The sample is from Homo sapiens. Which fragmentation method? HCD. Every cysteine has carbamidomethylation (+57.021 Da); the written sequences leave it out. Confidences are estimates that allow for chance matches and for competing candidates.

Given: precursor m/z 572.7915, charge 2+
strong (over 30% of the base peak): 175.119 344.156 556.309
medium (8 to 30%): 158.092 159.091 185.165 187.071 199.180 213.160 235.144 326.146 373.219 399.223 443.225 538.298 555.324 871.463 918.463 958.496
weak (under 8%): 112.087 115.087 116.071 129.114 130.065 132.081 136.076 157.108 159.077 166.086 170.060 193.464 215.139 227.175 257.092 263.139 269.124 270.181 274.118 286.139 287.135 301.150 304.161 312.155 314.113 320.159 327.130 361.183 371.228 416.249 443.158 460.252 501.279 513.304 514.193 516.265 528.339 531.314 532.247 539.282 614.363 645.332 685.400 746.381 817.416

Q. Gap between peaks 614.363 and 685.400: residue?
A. The step is 71.037; alanine (A) has residue mass 71.037 and matches it.

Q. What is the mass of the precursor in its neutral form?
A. Evaluating 2 × (m/z − 1.00728) gives 1143.568 Da.

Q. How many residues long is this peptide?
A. The peptide is 10 residues long.

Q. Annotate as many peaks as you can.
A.
  175.12 y1
  373.22 y3
  501.28 y4
  614.36 y5
  685.40 y6
  871.46 y8
  958.50 y9
  274.12 b2
  157.11 y1-H2O
  158.09 y1-NH3
  112.09 imm. R-NH3
  129.11 imm. R
  159.09 imm. W

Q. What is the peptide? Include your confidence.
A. WSGEALQPTR - confident, 99%

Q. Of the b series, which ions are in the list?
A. b2.